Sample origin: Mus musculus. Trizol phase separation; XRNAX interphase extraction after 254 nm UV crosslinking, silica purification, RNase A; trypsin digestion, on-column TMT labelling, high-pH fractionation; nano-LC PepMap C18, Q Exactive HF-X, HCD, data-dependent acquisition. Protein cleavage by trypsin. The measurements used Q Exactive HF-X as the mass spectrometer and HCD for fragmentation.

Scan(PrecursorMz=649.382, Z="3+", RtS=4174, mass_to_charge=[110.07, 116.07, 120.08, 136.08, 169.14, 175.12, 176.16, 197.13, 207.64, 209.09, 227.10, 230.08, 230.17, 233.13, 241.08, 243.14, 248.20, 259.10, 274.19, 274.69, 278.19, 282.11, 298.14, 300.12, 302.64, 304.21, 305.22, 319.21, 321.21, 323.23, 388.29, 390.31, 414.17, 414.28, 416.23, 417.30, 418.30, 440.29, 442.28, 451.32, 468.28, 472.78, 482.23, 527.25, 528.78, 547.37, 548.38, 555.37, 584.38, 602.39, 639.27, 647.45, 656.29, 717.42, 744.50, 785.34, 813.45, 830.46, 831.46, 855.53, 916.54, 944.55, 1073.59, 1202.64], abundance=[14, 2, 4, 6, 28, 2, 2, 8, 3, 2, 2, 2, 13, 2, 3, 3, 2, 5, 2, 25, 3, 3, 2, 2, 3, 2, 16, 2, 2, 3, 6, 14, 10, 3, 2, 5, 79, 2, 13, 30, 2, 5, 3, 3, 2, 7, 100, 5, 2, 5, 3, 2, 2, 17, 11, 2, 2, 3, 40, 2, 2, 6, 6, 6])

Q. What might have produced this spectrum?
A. (tmtpro)-IPSDNLEEPVPK(tmtpro) [0.99]

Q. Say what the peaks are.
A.
| m/z | ion |
|---|---|
| 169.14 | internal PV-CO |
| 197.13 | internal PV |
| 209.09 | internal EP-H2O |
| 227.10 | internal EP |
| 230.08 | internal DN |
| 241.08 | internal EE-H2O |
| 243.14 | internal LE |
| 259.10 | internal EE |
| 274.69 | y2^2+ |
| 282.11 | internal PSD-H2O |
| 300.12 | internal PSD |
| 305.22 | intact tag |
| 390.31 | a1 |
| 414.17 | internal PSDN |
| 418.30 | b1 |
| 451.32 | y1 |
| 527.25 | internal PSDNL |
| 548.38 | y2 |
| 584.38 | b3-H2O |
| 602.39 | b3 |
| 647.45 | y3 |
| 656.29 | internal PSDNLE |
| 717.42 | b4 |
| 744.50 | y4 |
| 813.45 | b5-H2O |
| 831.46 | b5 |
| 855.53 | y5-H2O |
| 944.55 | b6 |
| 1073.59 | b7 |
| 1202.64 | b8 |

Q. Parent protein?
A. Activity-dependent neuroprotector homeobox protein (Adnp, Q9Z103), residues 902 to 913.